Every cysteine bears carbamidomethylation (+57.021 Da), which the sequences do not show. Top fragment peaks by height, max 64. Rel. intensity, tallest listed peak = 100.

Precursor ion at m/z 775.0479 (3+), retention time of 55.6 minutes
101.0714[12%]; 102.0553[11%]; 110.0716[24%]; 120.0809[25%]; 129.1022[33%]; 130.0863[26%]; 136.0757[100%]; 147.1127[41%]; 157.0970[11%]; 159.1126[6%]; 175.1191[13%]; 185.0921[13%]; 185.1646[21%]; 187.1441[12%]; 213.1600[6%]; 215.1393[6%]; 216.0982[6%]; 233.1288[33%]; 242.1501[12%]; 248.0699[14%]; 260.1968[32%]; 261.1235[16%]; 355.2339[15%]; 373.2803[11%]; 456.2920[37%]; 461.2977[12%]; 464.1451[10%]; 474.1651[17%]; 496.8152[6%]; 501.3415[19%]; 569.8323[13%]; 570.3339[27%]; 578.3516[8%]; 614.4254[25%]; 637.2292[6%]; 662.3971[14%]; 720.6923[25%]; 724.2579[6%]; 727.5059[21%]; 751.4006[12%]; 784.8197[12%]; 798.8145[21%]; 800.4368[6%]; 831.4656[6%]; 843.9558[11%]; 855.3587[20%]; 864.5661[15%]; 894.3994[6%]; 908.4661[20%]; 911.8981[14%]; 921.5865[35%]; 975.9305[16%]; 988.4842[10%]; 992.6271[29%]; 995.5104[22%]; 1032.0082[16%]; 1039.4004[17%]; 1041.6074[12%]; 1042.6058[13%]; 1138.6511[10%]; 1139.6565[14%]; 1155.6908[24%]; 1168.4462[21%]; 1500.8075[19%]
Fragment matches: y1 +K 147.11 | y2 +L 260.20 | y3 +I 373.28 | y3^2 187.14 | y4 +Q 501.34 | y5 +I 614.43 | y6 +L 727.51 | y7 +H 864.57 | y8 +G 921.59 | y8^2 461.30 | y9 +A 992.63 | y9^2 496.82 | y10 +Y 1155.69 | y10^2 578.35 | y13 +TDE 1500.81 | y14^2 +V 800.44 | y15^2 +S 843.96 | y17^2 +CE 988.48 | y18^2 +S 1032.01 | y19^3 +P 720.69 | b2 +YP 261.12 | b5 +SCE 637.23 | b6 +S 724.26 | b9 +VTD 1039.40 | b10 +E 1168.45 | b14^2 798.81 | b15^2 +L 855.36 | b16^2 +I 911.90 | b17^2 +Q 975.93 | y1-18 129.10 | y1-17 130.09 | y10-17 1138.65 | y10-17^2 569.83 | a2 233.13 | internal PS-28 157.10 | internal PS 185.09 | internal IQ 242.15 | internal SC 248.07 | internal LIQ 355.23 | internal SCES 464.15 | internal PSCE 474.17 | imm Q 101.07 | imm E 102.06 | imm H 110.07 | imm Y 136.08 | y10-17 isotope 1139.66
Interpretation: YPSCESVTDEYAGHLIQILK
Confidence: 98%
Calculated mass: 2322.1202 Da
Matched intensity: 77%
Bond coverage: 17 of 19
From protein: A-kinase anchor protein 11 (AKAP11, Q9UKA4)
Species: Homo sapiens
Observed mass: 2322.122 Da

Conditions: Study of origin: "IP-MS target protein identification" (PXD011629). The sample: material: SDS-PAGE gel band of immunoprecipitate; treatment: immunoprecipitation with monoclonal antibody; extract: antibody pull-down, in-gel digest. The proteins had been digested by trypsin. These are HCD spectra.